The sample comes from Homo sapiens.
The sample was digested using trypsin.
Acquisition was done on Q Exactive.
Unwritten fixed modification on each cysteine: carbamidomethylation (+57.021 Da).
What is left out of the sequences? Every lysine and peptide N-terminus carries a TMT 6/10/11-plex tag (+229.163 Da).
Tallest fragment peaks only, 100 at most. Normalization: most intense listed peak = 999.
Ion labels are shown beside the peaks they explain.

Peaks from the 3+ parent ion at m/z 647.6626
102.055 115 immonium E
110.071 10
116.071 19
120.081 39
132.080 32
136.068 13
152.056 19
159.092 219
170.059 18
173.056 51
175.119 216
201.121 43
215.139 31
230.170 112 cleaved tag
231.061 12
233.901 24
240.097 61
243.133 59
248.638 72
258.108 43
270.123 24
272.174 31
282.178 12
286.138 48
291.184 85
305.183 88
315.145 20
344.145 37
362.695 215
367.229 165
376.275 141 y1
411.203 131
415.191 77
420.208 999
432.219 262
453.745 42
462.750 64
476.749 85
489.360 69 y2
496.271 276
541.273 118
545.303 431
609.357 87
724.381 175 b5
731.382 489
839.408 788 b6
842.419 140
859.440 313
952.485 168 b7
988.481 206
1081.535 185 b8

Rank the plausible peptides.
GDQPPDIEY[Phospho]QIK (high)

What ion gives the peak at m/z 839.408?
mz=839.408; ion=b6; description=the first 6 residues (GDQPPD), charge 1+

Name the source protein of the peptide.
Dynamin-2 (DNM2, P50570), residues 146 to 157.